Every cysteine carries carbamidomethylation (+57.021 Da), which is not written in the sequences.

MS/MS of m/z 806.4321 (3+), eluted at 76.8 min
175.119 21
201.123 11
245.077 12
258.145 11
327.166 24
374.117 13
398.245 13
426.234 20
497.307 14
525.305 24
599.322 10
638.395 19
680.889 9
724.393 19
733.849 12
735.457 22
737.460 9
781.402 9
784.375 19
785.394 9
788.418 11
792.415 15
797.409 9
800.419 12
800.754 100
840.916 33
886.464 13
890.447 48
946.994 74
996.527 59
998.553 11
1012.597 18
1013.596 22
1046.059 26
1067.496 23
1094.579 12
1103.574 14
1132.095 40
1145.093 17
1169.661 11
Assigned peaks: none
Putative peptide: no confident match

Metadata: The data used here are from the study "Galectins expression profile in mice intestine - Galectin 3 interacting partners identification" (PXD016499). The analysed material came from Mus musculus. Recorded for this sample: strain: C57BL/6; material: jejunum enterocytes. The protein sample was treated with trypsin for digestion. Acquired with HCD fragmentation.